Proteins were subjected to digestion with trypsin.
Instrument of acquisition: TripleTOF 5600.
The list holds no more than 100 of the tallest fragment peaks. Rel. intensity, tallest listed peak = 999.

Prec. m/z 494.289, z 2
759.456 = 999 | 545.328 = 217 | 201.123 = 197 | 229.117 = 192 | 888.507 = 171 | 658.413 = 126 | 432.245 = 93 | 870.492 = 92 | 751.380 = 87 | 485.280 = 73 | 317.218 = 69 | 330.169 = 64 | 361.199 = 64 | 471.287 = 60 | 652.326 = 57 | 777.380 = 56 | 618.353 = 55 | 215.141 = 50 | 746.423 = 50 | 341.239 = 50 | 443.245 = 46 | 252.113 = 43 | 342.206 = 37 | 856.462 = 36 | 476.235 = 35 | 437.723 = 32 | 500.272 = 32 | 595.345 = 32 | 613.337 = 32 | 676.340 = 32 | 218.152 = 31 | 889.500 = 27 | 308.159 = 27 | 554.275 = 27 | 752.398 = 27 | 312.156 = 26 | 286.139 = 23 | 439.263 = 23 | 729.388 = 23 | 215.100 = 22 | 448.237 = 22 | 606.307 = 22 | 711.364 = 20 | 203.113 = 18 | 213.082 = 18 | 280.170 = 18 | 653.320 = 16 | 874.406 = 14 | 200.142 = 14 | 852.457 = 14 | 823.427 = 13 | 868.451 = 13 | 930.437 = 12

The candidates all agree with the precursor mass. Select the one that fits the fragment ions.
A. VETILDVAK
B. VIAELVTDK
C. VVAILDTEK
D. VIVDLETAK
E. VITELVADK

Choice A (VETILDVAK). A count of matched b and y ions gives 10 for A, 1 for B, 1 for C, 4 for D and 4 for E.

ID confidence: confident
Peak identities:
218.152 → y2+
317.218 → y3+
432.245 → y4+
545.328 → y5+
658.413 → y6+
759.456 → y7+
888.507 → y8+
229.117 → b2+
330.169 → b3+
443.245 → b4+
870.492 → y8-H2O+
312.156 → b3-H2O+
201.123 → a2+
485.280 → precursor-H2O++
215.141 → int TI
286.139 → int DVA